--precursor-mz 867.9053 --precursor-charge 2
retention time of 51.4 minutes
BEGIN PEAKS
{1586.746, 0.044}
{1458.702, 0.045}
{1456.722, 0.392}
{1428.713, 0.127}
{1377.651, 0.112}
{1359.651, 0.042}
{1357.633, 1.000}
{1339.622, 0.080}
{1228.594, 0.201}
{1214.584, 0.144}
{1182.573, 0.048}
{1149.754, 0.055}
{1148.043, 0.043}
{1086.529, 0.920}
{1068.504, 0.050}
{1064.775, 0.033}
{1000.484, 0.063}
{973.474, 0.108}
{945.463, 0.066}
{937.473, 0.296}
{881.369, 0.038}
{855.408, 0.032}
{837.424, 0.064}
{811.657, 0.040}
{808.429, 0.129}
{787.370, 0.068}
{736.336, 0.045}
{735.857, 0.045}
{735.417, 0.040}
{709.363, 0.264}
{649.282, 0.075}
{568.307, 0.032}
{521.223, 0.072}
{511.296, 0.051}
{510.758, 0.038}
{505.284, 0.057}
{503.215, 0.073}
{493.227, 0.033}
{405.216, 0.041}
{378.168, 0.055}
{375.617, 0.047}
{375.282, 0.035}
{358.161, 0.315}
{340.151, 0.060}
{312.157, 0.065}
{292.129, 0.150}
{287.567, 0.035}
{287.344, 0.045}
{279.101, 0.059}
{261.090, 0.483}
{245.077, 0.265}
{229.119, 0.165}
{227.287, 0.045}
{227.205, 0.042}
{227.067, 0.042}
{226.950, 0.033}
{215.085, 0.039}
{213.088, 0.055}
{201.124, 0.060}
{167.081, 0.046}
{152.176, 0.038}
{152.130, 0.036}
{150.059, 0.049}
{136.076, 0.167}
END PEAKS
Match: EDIYQPRAPSAEVEM [near certain, 99%]
Modified residues: none
Monoisotopic mass: 1733.7931 Da
Error: +1.7 ppm
Share of listed intensity explained: 71%
Cleavages seen: 9 of 14
Protein: Alpha-2-macroglobulin (A2M, Q7SIH1)
Position in protein: 1231-1245
Species: Bos taurus
Ions assigned:
ion	m/z
Imm-Y	136.076
y1	150.059
int. DI-CO	201.124
b2-H2O	227.067
int. DI	229.119
b2	245.077
y2-H2O	261.090
y2	279.101
int. YQ	292.129
b3-H2O	340.151
b3	358.161
y3	378.168
int. IYQ	405.216
a4	493.227
b4-H2O	503.215
b4	521.223
b5	649.282
b8	973.474
y10-H2O	1068.504
y10	1086.529
y11	1214.584
b11	1228.594
b12-H2O	1339.622
b12	1357.633
y12-H2O	1359.651
y12	1377.651
a13	1428.713
b13	1456.722

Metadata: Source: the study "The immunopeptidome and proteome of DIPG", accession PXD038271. The sample is from Homo sapiens. The samples were not digested with a protease.